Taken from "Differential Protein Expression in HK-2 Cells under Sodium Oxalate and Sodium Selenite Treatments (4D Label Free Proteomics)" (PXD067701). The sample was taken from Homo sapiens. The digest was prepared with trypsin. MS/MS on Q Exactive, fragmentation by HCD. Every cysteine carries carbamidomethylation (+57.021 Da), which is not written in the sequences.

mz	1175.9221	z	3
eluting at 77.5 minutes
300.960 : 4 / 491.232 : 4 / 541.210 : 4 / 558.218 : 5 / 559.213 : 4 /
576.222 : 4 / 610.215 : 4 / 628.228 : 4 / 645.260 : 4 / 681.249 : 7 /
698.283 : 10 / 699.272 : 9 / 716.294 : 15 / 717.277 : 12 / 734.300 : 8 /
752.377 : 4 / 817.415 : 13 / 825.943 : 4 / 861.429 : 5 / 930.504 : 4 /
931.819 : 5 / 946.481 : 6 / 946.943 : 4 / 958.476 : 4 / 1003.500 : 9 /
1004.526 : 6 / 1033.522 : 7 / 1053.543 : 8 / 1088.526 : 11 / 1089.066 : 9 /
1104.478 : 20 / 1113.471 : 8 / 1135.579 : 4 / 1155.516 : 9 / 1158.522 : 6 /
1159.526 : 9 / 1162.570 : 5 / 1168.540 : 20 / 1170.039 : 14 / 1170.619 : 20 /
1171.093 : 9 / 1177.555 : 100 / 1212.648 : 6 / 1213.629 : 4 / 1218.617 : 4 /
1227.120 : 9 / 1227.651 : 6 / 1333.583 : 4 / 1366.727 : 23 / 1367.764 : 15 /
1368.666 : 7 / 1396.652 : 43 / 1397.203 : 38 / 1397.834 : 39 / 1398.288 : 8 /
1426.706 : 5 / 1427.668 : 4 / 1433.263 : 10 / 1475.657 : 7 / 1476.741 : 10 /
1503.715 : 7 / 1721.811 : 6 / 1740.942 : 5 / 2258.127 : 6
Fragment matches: 1033.522 y11, 752.377 y15++, 861.429 y17++ +AF, 946.481 y19++ +GI, 1003.500 y20++ +N, 576.222 b6, 734.300 b8 +SA, 958.476 y10-H2O, 817.415 y16-NH3++, 558.218 b6-H2O, 716.294 b8-H2O, 717.277 b8-NH3, 1170.039 b23-NH3++
Leading candidate: SN[Deamidated]GTNTSAPQDIYAVNGIAFHPVHGTLATVGSDGR (outside chance); alternatively SNGTNTSAPQDIYAVN[Deamidated]GIAFHPVHGTLATVGSDGR (outside chance)
Measured neutral mass: 3524.744 Da